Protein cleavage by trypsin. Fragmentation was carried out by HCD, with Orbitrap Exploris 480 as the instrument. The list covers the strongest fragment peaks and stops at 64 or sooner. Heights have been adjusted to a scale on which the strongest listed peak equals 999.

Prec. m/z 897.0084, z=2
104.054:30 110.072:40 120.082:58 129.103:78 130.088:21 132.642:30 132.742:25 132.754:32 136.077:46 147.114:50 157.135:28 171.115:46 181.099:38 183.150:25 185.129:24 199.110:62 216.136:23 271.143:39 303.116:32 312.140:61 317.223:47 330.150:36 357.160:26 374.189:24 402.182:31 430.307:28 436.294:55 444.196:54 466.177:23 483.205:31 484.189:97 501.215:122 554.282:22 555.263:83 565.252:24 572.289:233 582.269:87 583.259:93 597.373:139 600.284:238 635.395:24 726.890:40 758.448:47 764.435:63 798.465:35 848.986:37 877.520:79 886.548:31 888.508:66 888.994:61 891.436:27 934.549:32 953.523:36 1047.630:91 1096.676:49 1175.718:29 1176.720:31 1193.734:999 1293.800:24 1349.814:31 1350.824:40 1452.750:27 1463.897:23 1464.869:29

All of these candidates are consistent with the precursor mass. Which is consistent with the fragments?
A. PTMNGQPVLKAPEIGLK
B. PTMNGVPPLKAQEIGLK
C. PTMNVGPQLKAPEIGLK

B, PTMNGVPPLKAQEIGLK. Matched ions (b and y): 8 for A, 14 for B and 11 for C.

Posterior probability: 99%
Annotation:
- 104.054: Imm-M
- 129.103: y1-H2O
- 130.088: y1-NH3
- 147.114: y1
- 171.115: a2
- 181.099: b2-H2O
- 199.110: b2
- 271.143: int. NGV
- 303.116: int. MNG
- 312.140: b3-H2O
- 317.223: y3
- 330.150: b3
- 402.182: int. MNGV
- 430.307: y4
- 436.294: int. PPLK
- 444.196: b4
- 483.205: b5-H2O
- 484.189: b5-NH3
- 501.215: b5
- 572.289: a6
- 582.269: b6-H2O
- 583.259: b6-NH3
- 597.373: y11²⁺
- 600.284: b6
- 635.395: int. PPLKAQ
- 758.448: y7
- 886.548: y8
- 888.508: prec-NH3²⁺
- 1096.676: y10
- 1175.718: y11-H2O
- 1176.720: y11-NH3
- 1193.734: y11
- 1349.814: y13
- 1350.824: y13+i
- 1463.897: y14